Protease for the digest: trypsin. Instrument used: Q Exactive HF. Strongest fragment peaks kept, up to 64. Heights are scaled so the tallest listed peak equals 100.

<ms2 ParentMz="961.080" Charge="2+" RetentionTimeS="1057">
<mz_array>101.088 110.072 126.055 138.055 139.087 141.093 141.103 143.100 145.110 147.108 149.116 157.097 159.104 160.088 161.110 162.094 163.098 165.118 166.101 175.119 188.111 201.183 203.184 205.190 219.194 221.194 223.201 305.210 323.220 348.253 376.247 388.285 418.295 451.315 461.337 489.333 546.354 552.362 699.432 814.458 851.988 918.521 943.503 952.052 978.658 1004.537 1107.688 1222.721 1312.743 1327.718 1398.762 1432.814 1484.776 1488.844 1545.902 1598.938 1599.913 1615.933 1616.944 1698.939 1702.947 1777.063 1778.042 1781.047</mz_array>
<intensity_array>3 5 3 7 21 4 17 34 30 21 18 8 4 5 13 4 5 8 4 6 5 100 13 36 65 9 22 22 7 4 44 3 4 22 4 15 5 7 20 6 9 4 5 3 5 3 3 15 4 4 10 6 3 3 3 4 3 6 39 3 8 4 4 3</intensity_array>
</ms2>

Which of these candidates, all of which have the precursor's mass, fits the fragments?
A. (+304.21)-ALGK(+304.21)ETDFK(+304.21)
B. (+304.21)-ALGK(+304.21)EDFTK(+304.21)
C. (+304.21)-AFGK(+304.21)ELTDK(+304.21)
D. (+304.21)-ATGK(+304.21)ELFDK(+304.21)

The answer is (+304.21)-ALGK(+304.21)EDFTK(+304.21), option B. Matches among the b and y ions: 10 for A, 13 for B, 3 for C and 3 for D.

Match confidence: 99%
Peaks accounted for:
- tag ion, 305.210
- a1, 348.253
- b1, 376.247
- y1, 451.315
- a2, 461.337
- b2, 489.333
- b3, 546.354
- y2, 552.362
- y3, 699.432
- y4, 814.458
- y5, 943.503
- b4, 978.658
- b5, 1107.688
- b6, 1222.721
- y7, 1432.814
- y8, 1545.902